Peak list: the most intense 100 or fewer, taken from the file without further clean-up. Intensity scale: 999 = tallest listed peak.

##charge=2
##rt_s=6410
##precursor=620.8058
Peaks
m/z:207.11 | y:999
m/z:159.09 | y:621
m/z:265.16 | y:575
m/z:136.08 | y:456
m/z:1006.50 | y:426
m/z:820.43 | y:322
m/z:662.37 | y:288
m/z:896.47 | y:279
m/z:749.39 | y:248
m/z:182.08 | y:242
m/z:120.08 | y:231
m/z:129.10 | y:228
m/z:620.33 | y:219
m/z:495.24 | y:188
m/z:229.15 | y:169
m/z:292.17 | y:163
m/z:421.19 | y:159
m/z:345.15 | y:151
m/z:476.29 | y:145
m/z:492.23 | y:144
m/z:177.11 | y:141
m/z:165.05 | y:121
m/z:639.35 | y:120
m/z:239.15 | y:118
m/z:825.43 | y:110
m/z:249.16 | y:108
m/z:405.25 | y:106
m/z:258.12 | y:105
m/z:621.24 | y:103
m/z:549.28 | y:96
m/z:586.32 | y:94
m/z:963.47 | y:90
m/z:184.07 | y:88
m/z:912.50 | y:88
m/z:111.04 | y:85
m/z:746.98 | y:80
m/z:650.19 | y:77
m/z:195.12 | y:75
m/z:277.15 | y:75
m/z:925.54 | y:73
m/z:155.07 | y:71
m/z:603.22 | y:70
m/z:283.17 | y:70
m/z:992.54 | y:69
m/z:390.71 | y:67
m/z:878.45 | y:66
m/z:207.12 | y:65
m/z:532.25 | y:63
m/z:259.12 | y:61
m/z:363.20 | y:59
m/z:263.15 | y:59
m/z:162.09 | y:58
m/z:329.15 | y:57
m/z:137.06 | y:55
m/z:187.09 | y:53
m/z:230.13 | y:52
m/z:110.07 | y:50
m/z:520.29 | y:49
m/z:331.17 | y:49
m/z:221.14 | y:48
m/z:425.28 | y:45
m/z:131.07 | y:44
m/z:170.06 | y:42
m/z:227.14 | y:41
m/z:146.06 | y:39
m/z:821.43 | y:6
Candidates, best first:
1. SFWAYKIYY (0.99)
PTMs: none
Formula: C65H81N11O14
Calculated monoisotopic mass: 1239.5964 Da
Precursor mass error: +0.5 ppm
Matched intensity: 57%
Backbone bonds with an ion: 6 of 8
Protein: Transmembrane 9 superfamily member 3 (TM9SF3, Q9HD45)
Location: 471-479
Measured neutral mass: 1239.597 Da
Identified fragments:
| m/z | ion |
|---|---|
| 207.11 | a2 |
| 159.09 | immonium W |
| 136.08 | immonium Y |
| 1006.50 | y7 |
| 820.43 | y6 |
| 896.47 | b7 |
| 749.39 | y5 |
| 182.08 | y1 |
| 120.08 | immonium F |
| 495.24 | y7-NH3(2+) |
| 292.17 | YK internal |
| 421.19 | b3 |
| 345.15 | y2 |
| 476.29 | AYKI internal |
| 492.23 | b4 |
| 249.16 | IY-CO internal |
| 405.25 | YKI internal |
| 258.12 | WA internal |
| 549.28 | WAYK internal |
| 586.32 | y4 |
| 277.15 | IY internal |
| 878.45 | b7-H2O |
| 230.13 | WA-CO internal |
| 821.43 | y6 13C |

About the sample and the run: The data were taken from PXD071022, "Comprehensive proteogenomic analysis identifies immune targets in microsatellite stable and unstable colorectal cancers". The sample was obtained from Homo sapiens. The sample: material: primary tumor tissue (colon); clinical group: mucinous adenocarcinoma; extract: HLA class I peptides (W6/32 immunoprecipitation). There was no protease digestion in this experiment. Acquisition instrument: Orbitrap Ascend.